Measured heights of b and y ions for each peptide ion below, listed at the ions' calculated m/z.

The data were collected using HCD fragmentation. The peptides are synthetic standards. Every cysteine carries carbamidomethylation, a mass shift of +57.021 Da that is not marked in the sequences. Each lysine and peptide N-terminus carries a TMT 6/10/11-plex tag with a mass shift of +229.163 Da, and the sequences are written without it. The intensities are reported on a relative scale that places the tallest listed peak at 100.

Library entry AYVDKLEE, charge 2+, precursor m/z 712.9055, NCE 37
```
301.207/66 <b1>
464.271/58 <b2>
518.316/39 <b5++>
563.339/39 <b3>
574.858/25 <b6++>
639.379/50 <b7++>
678.366/100 <b4>
747.445/78 <y4>
862.472/30 <y5>
961.540/24 <y6>
1124.604/38 <y7>
```

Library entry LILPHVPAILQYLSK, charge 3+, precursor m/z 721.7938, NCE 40
```
343.254/13 <b1>
376.276/12 <y1>
402.271/35 <b5++>
451.805/10 <b6++>
456.338/35 <b2>
463.308/27 <y2>
500.331/2 <b7++>
535.850/6 <b8++>
569.422/100 <b3>
576.392/20 <y3>
592.392/1 <b9++>
666.475/11 <b4>
739.455/21 <y4>
803.534/20 <b5>
867.514/10 <y5>
902.602/6 <b6>
980.598/8 <y6>
1093.682/2 <y7>
1261.772/4 <y9>
```

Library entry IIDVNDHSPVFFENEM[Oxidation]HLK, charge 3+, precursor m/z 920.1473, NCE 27
```
343.254/25 <b1>
376.276/76 <y1>
489.360/44 <y2>
508.773/8 <y6++>
518.785/36 <b7++>
562.301/100 <b8++>
571.365/45 <b3>
610.827/11 <b9++>
626.419/22 <y3>
646.829/12 <y8++>
660.361/68 <b10++>
670.434/17 <b4>
733.896/40 <b11++>
773.454/17 <y4>
784.477/12 <b5>
807.430/25 <b12++>
818.424/81 <y11++>
861.940/31 <y12++>
871.951/23 <b13++>
902.497/24 <y5>
928.973/23 <b14++>
930.469/31 <y13++>
993.494/33 <b15++>
1016.540/18 <y6>
1036.562/28 <b7>
1094.538/29 <y16++>
1123.594/38 <b8>
1135.541/9 <b17++>
1192.083/15 <b18++>
1208.594/9 <y18++>
1292.651/14 <y8>
1439.719/11 <y9>
```

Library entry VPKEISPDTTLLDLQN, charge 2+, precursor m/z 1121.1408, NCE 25
```
261.119/12 <y2>
329.239/32 <b1>
374.203/6 <y3>
489.230/4 <y4>
602.314/6 <y5>
662.897/16 <b8++>
713.421/3 <b9++>
715.398/3 <y6>
763.945/9 <b10++>
783.549/2 <b3>
816.446/2 <y7>
820.487/28 <b11++>
877.029/43 <b12++>
912.592/4 <b4>
917.494/4 <y8>
934.543/100 <b13++>
957.025/8 <y15++>
991.085/63 <b14++>
1025.676/9 <b5>
1055.114/86 <b15++>
1129.573/6 <y10>
1216.606/2 <y11>
1324.788/5 <b8>
1425.835/1 <b9>
1639.967/1 <b11>
```

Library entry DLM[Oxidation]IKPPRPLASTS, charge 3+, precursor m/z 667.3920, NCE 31
```
345.197/25 <b1>
538.333/100 <b5++>
925.510/25 <y9>
```

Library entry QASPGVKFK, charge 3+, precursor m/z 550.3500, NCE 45
```
120.081/8 <imm. F>
358.229/79 <b1>
376.276/100 <y1>
429.266/47 <b2>
440.805/5 <y3++>
516.298/60 <b3>
518.850/4 <y5++>
523.344/42 <y2>
563.853/10 <b7++>
567.376/46 <y6++>
610.892/19 <y7++>
637.387/5 <b8++>
646.411/15 <y8++>
670.372/20 <b5>
769.441/15 <b6>
880.602/13 <y3>
1036.692/6 <y5>
1133.745/8 <y6>
```

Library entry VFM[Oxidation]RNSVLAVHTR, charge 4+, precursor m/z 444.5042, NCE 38
```
175.119/39 <y1>
207.116/50 <y3++>
256.651/11 <y4++>
276.167/50 <y2>
292.169/5 <y5++>
329.239/20 <b1>
348.711/3 <y6++>
390.225/5 <b4++>
413.226/100 <y3>
447.247/9 <b5++>
476.307/8 <b2>
490.763/44 <b6++>
512.294/36 <y4>
540.297/42 <b7++>
583.331/47 <y5>
596.839/31 <b8++>
623.342/2 <b3>
632.358/19 <b9++>
696.415/13 <y6>
```